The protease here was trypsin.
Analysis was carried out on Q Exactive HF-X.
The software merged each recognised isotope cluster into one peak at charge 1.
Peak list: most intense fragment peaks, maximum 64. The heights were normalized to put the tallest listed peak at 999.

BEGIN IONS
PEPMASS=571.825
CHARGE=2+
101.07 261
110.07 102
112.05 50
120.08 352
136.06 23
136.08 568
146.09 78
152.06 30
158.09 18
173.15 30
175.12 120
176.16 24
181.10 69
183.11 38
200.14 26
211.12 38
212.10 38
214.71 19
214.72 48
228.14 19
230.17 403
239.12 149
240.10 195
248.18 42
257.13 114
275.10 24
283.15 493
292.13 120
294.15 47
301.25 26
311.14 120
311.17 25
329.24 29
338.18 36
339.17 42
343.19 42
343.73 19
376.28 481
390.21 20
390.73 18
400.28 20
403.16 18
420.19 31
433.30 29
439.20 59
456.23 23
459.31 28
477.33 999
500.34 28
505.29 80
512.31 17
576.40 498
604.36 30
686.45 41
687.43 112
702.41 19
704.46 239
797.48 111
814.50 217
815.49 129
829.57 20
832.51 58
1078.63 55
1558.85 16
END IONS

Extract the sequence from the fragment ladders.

Neutral precursor mass: 1141.635 Da, from m/z 571.825 at charge 2+.

y series read C-terminus first; origin at water plus a proton (19.018):
y1 376.28: +357.26 = K(+229.16)
y2 477.33: +101.05 = T
y3 576.40: +99.07 = V
y4 704.46: +128.06 = Q
y5 832.51: +128.05 = Q
Mass difference, last y ion to MH+: 310.13 = a gap that could be F + Y

In the b series, reading runs from the N-terminus and begins at a proton (1.007):
b2 311.14: +310.13 = a gap that could be F + Y
b3 439.20: +128.06 = Q

That gives [310.13]QQVTK(tmt); these steps do not settle the rest.

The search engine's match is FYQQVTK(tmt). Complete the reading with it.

The gap of 310.13 is FY, calculated 310.132.
Total: 1141.633 Da calculated, 1141.635 Da from the precursor.

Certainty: very strong
Ion assignments: 477.33 -> y2, 136.08 -> immonium Y, 576.40 -> y3, 283.15 -> a2, 376.28 -> y1, 230.17 -> intact tag, 120.08 -> immonium F, 101.07 -> immonium Q, 704.46 -> y4, 814.50 -> y5-H2O, 815.49 -> y5-NH3, 311.14 -> b2, 292.13 -> YQ internal, 257.13 -> QQ internal, 687.43 -> y4-NH3, 439.20 -> b3, 832.51 -> y5, 686.45 -> y4-H2O, 420.19 -> YQQ internal, 459.31 -> y2-H2O, 200.14 -> QV-CO internal, 343.73 -> y4-H2O^2, 228.14 -> QV internal